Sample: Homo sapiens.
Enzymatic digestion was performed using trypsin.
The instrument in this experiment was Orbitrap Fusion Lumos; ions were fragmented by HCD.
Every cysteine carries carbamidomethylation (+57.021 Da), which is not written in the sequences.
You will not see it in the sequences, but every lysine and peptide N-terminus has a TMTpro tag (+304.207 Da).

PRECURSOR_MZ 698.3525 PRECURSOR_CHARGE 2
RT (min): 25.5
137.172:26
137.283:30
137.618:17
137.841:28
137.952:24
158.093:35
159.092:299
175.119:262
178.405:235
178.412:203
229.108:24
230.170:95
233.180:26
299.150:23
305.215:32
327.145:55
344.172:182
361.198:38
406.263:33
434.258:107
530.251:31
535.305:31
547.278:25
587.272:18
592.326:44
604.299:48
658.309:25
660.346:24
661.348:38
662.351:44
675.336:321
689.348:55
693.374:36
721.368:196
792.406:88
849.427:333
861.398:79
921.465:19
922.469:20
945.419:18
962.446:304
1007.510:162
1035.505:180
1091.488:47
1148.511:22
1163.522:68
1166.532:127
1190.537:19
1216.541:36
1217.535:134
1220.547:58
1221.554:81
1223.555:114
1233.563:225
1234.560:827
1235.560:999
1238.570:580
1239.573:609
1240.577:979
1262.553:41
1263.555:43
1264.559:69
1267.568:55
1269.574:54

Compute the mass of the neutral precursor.
1394.690 Da, found by subtracting 1.00728 from the m/z and multiplying the difference by 2.

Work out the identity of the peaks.
849.427 b6, 675.336 y5, 962.446 y8, 159.092 imm(W), 175.119 y1, 721.368 b4, 344.172 y2-NH3, 1035.505 b7, 1007.510 a7, 434.258 b1, 792.406 b5, 861.398 y7, 689.348 p-H2O^2, 604.299 y4, 592.326 b3, 361.198 y2, 693.374 a4, 158.093 y1-NH3, 406.263 a1, 305.215 cleaved tag, 535.305 b2, 530.251 y3-NH3, 547.278 y3, 658.309 y5-NH3, 945.419 y8-NH3, 587.272 y4-NH3

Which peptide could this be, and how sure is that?
ETGEAGWWR
Chance of being right: 99%

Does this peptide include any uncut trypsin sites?
No.

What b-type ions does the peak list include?
b1, b2, b3, b4, b5, b6 and b7.

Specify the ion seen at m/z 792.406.
The signal at m/z 792.406 is annotated b5: the first 5 residues (ETGEA), charge 1+.

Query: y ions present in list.
y1, y2, y3, y4, y5, y7 and y8.